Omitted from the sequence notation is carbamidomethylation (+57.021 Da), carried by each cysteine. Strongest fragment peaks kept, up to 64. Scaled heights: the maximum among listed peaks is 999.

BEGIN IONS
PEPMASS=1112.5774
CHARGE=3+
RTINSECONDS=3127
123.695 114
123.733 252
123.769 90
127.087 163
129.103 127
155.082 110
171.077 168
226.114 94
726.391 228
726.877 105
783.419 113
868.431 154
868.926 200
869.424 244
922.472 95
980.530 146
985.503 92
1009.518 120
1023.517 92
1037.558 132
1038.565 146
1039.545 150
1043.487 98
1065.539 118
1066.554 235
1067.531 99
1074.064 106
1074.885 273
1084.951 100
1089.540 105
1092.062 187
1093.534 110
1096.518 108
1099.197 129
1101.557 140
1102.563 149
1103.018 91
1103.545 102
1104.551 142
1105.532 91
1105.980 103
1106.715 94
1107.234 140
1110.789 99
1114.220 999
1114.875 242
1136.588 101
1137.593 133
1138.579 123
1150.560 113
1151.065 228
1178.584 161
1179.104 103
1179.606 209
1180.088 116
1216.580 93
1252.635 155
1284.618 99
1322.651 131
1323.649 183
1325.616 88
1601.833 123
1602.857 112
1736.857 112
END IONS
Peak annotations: y8 at 726.39 | y9 +G at 783.42 | y12 +GPQ at 1065.54 | y13 +A at 1136.59 | y15 +GE at 1322.65 | y19^2 at 868.43 | y25^2 at 1101.56 | y27^2 +GP at 1178.58 | b11 at 1037.56 | y36-H2O^2 at 1601.83 | b24-NH3^2 at 1092.06 | y19^2 13C at 868.93 | y19^2 13C2 at 869.42 | b11 13C at 1038.57 | y13 13C at 1137.59 | y15 13C at 1323.65
Ranking:
* DGLRGLTGPIGPP(+15.99)GPAGAP(+15.99)GDKGEAGPQGPAGPTGAR, probability 20%
* DGLRGLTGPIGP(+15.99)PGPAGAP(+15.99)GDKGEAGPQGPAGPTGAR, probability 10%
The fragments leave the site open.
Neutral mass: 3334.710 Da

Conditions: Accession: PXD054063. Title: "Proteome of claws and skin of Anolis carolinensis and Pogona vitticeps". Organisms in this study: Anolis carolinensis and Pogona vitticeps. Recorded for this sample: material: back skin. The protease used was trypsin. Spectra from Orbitrap Exploris 480, fragmentation method HCD.